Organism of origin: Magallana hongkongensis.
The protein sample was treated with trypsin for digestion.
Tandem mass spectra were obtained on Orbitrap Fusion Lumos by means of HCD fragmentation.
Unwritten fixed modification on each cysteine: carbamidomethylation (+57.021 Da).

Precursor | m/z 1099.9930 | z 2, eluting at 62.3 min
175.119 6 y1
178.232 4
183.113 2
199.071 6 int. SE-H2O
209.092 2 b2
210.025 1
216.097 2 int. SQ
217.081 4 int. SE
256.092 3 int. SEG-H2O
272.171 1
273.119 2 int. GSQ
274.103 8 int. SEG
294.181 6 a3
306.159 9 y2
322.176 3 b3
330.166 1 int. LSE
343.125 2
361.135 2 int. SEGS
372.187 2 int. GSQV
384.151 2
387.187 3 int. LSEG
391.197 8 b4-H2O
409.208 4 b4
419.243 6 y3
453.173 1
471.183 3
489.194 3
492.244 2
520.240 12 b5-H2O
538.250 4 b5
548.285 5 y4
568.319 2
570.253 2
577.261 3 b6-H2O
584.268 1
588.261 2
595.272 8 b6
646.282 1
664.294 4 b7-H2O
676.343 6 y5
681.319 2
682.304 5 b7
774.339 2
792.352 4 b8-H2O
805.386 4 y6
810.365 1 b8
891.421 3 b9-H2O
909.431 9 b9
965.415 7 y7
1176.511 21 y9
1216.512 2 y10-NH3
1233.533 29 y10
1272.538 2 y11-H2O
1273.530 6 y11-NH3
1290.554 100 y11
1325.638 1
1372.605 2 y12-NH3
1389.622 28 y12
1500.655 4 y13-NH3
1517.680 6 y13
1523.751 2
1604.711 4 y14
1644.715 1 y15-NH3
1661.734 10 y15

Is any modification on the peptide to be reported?
Reportable modification: yes; cyclisation to pyroglutamate on the N-terminus.

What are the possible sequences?
(-17.03)-QPLSEGSQVGGPNCEQEIMR
Chance of being right: 99%

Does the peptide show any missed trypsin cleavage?
Count: 0.

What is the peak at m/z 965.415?
The peak at m/z 965.415 is assigned to y7, which represents the last 7 residues (CEQEIMR), charge 1+.

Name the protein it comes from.
BPTI/Kunitz inhibitor domain-containing protein (A0A8W8I1V0, Magallana gigas), residues 87 to 106 (shared; other genes: 1).

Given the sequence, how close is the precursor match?
The mass error is -0.8 ppm, as the calculated m/z is 1099.9939.